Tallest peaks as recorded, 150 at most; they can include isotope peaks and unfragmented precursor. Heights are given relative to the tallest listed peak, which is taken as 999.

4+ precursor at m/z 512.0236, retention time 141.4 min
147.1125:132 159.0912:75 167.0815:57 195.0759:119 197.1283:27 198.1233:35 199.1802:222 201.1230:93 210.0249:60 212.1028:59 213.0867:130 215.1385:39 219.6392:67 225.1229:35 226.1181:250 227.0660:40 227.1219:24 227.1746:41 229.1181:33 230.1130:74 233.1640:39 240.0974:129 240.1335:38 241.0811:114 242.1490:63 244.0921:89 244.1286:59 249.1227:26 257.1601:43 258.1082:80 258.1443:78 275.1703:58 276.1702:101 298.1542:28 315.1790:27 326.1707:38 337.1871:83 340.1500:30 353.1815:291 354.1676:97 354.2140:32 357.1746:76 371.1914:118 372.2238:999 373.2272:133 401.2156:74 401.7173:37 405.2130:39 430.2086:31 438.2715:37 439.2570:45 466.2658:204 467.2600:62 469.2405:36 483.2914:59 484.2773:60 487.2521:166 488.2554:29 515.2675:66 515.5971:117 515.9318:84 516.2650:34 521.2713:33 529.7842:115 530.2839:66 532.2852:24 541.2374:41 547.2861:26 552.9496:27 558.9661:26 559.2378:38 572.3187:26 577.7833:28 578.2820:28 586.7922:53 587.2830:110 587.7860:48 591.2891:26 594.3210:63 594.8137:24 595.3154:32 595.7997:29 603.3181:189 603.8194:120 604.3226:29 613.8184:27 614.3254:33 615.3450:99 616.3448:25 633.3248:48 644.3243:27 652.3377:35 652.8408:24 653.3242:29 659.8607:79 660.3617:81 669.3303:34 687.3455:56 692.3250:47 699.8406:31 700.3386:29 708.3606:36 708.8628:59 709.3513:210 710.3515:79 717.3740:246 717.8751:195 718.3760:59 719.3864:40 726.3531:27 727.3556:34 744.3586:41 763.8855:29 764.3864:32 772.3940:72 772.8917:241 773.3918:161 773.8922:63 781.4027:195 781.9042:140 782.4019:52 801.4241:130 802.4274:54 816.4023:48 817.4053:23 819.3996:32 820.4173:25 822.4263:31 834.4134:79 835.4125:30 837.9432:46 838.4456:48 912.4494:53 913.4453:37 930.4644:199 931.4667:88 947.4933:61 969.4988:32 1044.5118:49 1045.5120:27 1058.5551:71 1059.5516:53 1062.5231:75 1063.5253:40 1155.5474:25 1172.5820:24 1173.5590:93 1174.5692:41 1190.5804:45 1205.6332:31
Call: QELIQDLFKEWKDPQK
Estimated probability: 0.99
PTMs: none; Formula: C94H145N23O28; Calculated mass: 2044.0629 Da; Explained intensity: 72%; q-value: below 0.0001; Measured neutral mass: 2044.065 Da
Assigned peaks:
ion	m/z
y1	147.11
y2	275.17
y3	372.22
y4	487.25
y4++	244.13
y5	615.35
y6	801.42
y6++	401.22
y7	930.46
y8	1058.56
y8++	529.78
y9	1205.63
y9++	603.32
y10++	659.86
y11++	717.37
y12++	781.40
y12+++	521.27
y13++	837.94
y13+++	558.97
b2	258.11
b3	371.19
b4	484.28
b6	727.36
y2-H2O	257.16
y2-NH3	258.14
y3-H2O	354.21
y4-H2O	469.24
y7-H2O	912.45
y11-NH3++	708.86
y12-H2O++	772.39
y12-NH3++	772.89
b2-H2O	240.10
b2-NH3	241.08
b3-H2O	353.18
b3-NH3	354.17
b4-H2O	466.27
b5-H2O	594.32
b6-H2O	709.35
b7-H2O	822.43
b8-H2O	969.50
b10-H2O++	613.82
a2	230.11
int(PQ-CO)	198.12
int(LI-CO)	199.18
int(DL-CO)	201.12
int(DP)	213.09
int(PQ)	226.12
int(LI)	227.17
int(DL)	229.12
int(IQ)	242.15
int(QD)	244.09
int(FK)	276.17
int(WK)	315.18
int(IQD)	357.17
int(FKE)	405.21
int(WKD)	430.21
int(KEWK)	572.32
int(FKEW)	591.29
immonium W	159.09
int(PQ) M+1	227.12
y3 M+1	373.23
y6++ M+1	401.72
y4 M+1	488.26
y8++ M+1	530.28
y9++ M+1	603.82
y9++ M+2	604.32
b10-H2O++ M+1	614.33
y5 M+1	616.34
y10++ M+1	660.36
b6-H2O M+1	710.35
y11++ M+1	717.88
y11++ M+2	718.38
y12-NH3++ M+1	773.39
y12-NH3++ M+2	773.89
y12++ M+1	781.90
y12++ M+2	782.40
y6 M+1	802.43
y13++ M+1	838.45
y7-H2O M+1	913.45
y7 M+1	931.47
y8 M+1	1059.55

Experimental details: Sample: Arabidopsis thaliana. Experimental condition: material: seedlings, GFP immunoprecipitate. Enzyme used for proteolysis: trypsin. Note that the instrument was Q Exactive Plus.